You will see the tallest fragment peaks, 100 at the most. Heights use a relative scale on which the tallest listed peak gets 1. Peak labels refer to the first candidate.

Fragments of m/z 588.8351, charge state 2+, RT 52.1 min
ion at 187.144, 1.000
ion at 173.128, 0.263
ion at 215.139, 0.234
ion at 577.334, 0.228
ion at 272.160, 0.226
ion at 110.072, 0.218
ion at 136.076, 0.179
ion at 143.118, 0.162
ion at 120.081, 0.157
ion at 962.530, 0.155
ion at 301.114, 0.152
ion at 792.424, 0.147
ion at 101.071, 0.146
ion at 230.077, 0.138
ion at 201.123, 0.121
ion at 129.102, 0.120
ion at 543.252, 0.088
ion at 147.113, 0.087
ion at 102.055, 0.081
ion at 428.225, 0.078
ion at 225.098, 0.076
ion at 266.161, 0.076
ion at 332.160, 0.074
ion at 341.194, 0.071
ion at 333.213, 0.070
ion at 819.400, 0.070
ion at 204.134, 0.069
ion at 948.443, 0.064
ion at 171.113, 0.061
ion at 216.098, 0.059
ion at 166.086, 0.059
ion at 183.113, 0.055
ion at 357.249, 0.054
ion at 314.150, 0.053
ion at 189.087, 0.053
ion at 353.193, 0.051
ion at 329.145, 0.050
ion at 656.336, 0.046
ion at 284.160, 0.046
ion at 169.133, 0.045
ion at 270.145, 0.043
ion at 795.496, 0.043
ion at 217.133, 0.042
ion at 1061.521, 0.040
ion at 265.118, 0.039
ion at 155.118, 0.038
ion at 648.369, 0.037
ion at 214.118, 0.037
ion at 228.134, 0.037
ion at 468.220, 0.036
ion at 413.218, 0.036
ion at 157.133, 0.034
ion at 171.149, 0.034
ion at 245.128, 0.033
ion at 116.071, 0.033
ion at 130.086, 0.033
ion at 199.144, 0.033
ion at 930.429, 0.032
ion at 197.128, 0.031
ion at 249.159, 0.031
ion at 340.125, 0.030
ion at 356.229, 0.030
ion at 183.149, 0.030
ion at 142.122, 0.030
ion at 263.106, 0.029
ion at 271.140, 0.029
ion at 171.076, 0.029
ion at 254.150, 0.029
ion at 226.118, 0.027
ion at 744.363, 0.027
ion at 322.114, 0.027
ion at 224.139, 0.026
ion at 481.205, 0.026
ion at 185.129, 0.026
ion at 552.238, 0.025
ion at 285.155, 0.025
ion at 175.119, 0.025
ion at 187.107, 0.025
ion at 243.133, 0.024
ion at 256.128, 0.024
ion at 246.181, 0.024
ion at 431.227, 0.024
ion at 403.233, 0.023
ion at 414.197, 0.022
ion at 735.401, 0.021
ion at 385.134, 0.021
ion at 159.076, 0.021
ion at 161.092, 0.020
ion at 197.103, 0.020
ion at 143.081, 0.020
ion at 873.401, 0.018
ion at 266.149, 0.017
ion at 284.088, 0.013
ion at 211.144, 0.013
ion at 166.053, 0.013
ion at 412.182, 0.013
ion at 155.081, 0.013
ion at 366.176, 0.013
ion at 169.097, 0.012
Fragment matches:
- y1, 147.11
- y2, 246.18
- y3, 333.21
- y5, 577.33
- y6, 648.37
- y7, 735.40
- y8, 792.42
- y10, 962.53
- b2, 215.14
- b3, 272.16
- y1-H2O, 129.10
- y1-NH3, 130.09
- b2-H2O, 197.13
- b3-H2O, 254.15
- a2, 187.14
- int GSA, 216.10
- int GLG, 228.13
- int SAP, 256.13
- int PFS-H2O, 314.15
- int PFS, 332.16
- int PFSV, 431.23
- imm. F, 120.08
Possible identities:
#1 TLGLGSAPFSVK (near certain, 99%)
Molecular formula: C54H89N13O16
Error: +0.5 ppm
Intensity explained: 42%
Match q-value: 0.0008
Precursor neutral mass: 1175.656 Da
Specificity: one end was not made by the enzyme
Order taken from the database: T1-L2, P8-F9

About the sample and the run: Sample origin: Synechococcus elongatus PCC 7942 = FACHB-805. Conditions of this sample: strain: PCC 7942; material: isolated thylakoid membranes; genotype: wild type; medium: BG11; treatment: growth light (40 µmol photons m-2 s-1); time: 14 days. Protein digestion was performed with trypsin. Instrument used: Q Exactive.